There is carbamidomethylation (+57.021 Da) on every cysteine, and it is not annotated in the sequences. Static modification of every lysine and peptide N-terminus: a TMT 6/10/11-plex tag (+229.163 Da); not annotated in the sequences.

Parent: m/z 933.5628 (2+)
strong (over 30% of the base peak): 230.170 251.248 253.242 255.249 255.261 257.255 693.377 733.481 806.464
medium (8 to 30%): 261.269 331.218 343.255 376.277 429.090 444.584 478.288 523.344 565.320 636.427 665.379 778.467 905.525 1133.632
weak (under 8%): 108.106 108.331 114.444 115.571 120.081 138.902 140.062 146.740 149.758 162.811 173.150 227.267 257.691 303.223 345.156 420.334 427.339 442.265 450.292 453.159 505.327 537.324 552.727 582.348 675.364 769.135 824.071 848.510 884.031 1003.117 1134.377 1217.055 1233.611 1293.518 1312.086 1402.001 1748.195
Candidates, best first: {"TFSQLVLDPIFK": 0.99}
Modified residues: only the fixed ones; Molecular formula: C84[13C]8H146N16[15N]2O22; Calculated mass: 1865.1068 Da; Mass error: +2.3 ppm; Bonds covered: 11 of 11; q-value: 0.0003; Protein match: Eukaryotic translation elongation factor 2b (A0A3Q2DAR4); Residues: 288-299; Measured neutral mass: 1865.111 Da; Residues whose order the peaks leave open: none
Ion assignments: immonium F (120.08); intact tag (230.17); a1+ (303.22); b1+ (331.22); y1+ (376.28); a2+ (450.29); b2+ (478.29); y2+ (523.34); a3+ (537.32); b3+ (565.32); y3+ (636.43); a4+ (665.38); b4-H2O+ (675.36); b4+ (693.38); y4+ (733.48); a5+ (778.47); b5+ (806.46); y5+ (848.51); b6+ (905.53); b8+ (1133.63)

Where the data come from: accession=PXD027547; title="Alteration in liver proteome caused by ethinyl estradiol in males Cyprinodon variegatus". Sampled organism(s): Cyprinodon variegatus. Sample conditions: run type: fraction series; material: liver; sex: male; TMT mix: 5 ethinyl estradiol 100 ng/L pools and 5 solvent control (DMSO) pools; time: 7 days exposure. Proteins were cut into peptides with trypsin. Analysis was carried out on LTQ Orbitrap Elite.